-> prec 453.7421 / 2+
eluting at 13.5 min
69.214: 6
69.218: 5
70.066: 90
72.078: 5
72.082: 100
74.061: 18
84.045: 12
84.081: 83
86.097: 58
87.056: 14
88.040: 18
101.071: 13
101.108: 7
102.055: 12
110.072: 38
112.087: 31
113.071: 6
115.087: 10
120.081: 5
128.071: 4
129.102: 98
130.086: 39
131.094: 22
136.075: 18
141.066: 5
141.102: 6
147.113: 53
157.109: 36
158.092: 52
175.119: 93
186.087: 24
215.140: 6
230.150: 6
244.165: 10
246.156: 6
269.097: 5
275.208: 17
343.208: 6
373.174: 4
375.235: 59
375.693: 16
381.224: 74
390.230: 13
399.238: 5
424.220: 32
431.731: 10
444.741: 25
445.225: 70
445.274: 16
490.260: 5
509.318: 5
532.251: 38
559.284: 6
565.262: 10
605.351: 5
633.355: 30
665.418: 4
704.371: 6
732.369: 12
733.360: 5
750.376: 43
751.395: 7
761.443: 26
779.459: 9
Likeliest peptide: RPYDTVR
Confidence: near certain, 98%
Next best: none close
Modifications: none | Molecular formula: C39H63N13O12 | Mass error: -2.5 ppm | Matched intensity: 46% | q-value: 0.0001 | Source protein: TonB-dependent receptor (EHO51_18565, A0A3G8MAD8) | Location: 415-421 | Order not shown by the fragments: P2-Y3, T5-V6
What each peak is: P immonium 70.07; V immonium 72.08; T immonium 74.06; D immonium 88.04; R-NH3 immonium 112.09; Y immonium 136.08; y1-H2O 157.11; y1-NH3 158.09; y1 175.12; y3 375.24; y6^2 375.69; precursor-H2O^2 444.74; precursor-NH3^2 445.23; y4 490.26; b4 532.25; a6 704.37; b6 732.37; y6 750.38

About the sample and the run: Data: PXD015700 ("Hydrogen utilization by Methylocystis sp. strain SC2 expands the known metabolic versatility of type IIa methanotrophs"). The sample is from Methylocystis hydrogenophila. Experimental condition: strain: SC2; material: cells. Proteolysis: trypsin. Instrument for these spectra: Q Exactive.